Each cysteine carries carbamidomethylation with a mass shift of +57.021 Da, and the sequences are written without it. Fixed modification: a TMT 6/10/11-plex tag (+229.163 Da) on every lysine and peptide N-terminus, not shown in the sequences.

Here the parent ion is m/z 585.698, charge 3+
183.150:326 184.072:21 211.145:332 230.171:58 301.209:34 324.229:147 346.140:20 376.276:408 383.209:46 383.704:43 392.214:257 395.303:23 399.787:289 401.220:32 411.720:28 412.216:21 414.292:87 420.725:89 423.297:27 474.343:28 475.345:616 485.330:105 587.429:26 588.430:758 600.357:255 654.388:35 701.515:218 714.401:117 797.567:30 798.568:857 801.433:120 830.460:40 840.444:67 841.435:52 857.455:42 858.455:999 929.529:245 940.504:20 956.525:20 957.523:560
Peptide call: ALADNSGVPLLVK
Estimated confidence: very strong, 99%
Competing matches: none found
Modifications: only the fixed ones | Chemical formula: C74[13C]8H141N17[15N]2O22 | Calculated mass: 1754.0708 Da | Share of listed intensity explained: 90% | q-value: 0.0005 | Source protein: Phototropin (PHOT, Q8LPD9) | Organism: Chlamydomonas reinhardtii | Neutral mass: 1754.072 Da | Residues the ladder does not order: none
What each peak is: b7+ at 858.455; y5+ at 798.568; y3+ at 588.430; y2+ at 475.345; b8+ at 957.523; y1+ at 376.276; internal PL at 211.145; internal PL-CO at 183.150; y5++ at 399.787; b4+ at 600.357; a8+ at 929.529; y4+ at 701.515; internal PLL at 324.229; b6+ at 801.433; b5+ at 714.401; b3+ at 485.330; b2+ at 414.292; b7-H2O+ at 840.444; tag ion at 230.171; b7-NH3+ at 841.435; a7+ at 830.460; b1+ at 301.209; internal VPLL at 423.297; b8-NH3+ at 940.504

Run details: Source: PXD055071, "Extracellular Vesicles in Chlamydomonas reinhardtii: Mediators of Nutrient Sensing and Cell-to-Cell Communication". The sample was obtained from Chlamydomonas reinhardtii. The sample: material: extracellular vesicles from culture medium. Proteolysis: trypsin. Instrument: Orbitrap Fusion (fragmentation by HCD).